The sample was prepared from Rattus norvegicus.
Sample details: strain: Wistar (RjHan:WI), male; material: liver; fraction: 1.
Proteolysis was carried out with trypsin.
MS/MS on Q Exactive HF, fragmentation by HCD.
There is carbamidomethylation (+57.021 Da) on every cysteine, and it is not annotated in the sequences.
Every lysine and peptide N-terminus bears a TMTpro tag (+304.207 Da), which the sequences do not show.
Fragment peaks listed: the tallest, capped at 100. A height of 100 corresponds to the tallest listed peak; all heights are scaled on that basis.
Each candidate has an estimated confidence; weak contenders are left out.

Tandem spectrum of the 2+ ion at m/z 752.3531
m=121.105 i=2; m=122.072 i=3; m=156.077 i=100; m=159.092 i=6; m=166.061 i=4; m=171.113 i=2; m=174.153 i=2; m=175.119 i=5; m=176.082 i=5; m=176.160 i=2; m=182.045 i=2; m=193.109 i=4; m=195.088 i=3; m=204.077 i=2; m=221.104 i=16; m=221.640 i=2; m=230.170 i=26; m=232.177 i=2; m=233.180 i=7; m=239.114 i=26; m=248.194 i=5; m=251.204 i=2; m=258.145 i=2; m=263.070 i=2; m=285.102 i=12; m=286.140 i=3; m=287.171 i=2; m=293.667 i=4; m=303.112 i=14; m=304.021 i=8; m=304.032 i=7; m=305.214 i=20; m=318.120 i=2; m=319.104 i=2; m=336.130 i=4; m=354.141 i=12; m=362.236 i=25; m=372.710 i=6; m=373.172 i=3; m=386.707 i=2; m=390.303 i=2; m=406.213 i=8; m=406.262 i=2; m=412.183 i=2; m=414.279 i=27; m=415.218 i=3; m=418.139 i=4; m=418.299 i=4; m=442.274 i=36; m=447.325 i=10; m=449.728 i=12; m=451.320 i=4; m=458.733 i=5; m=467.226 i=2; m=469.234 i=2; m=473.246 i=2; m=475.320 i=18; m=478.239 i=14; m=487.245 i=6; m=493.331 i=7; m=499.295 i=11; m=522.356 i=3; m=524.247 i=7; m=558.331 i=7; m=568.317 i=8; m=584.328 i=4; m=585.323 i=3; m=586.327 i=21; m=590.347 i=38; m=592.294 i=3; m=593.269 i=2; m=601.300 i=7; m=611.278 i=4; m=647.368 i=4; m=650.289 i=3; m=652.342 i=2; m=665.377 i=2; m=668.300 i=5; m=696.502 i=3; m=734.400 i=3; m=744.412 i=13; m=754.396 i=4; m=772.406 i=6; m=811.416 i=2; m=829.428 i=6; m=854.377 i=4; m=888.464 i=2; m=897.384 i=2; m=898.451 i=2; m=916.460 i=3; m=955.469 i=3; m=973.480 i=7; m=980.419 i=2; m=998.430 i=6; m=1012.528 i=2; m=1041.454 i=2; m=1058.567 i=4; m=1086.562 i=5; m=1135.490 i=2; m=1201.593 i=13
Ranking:
- HGSWGSGLDM(ox)H	confident, 99%
Modified residues: oxidation on M10 | Chemical formula: C58[13C]7H95N17[15N]2O20S | Precursor mass error: +1.3 ppm | Share of listed intensity explained: 62% | Backbone bonds with an ion: 10 of 10 | Precursor neutral mass: 1502.692 Da
Fragment assignments:
  156.077 y1
  303.112 y2
  418.139 y3
  442.274 b1
  499.295 b2
  586.327 b3
  772.406 b4
  829.428 b5
  415.218 b5^2
  916.460 b6
  458.733 b6^2
  973.480 b7
  487.245 b7^2
  1086.562 b8
  1201.593 b9
  601.300 b9^2
  239.114 y2-CH4SO
  285.102 y2-H2O
  354.141 y3-CH4SO
  467.226 y4-CH4SO
  524.247 y5-CH4SO
  611.278 y6-CH4SO
  668.300 y7-CH4SO
  854.377 y8-CH4SO
  998.430 y10-CH4SO
  568.317 b3-H2O
  754.396 b4-H2O
  811.416 b5-H2O
  406.213 b5-H2O^2
  898.451 b6-H2O
  449.728 b6-H2O^2
  955.469 b7-H2O
  478.239 b7-H2O^2
  592.294 b9-H2O^2
  414.279 a1
  558.331 a3
  744.412 a4
  888.464 a6
  1058.567 a8
  171.113 internal-GL
  258.145 internal-SGL
  263.070 internal-DM(ox)
  286.140 internal-GLD
  373.172 internal-SGLD
  159.092 imm(W)
  305.214 cleaved tag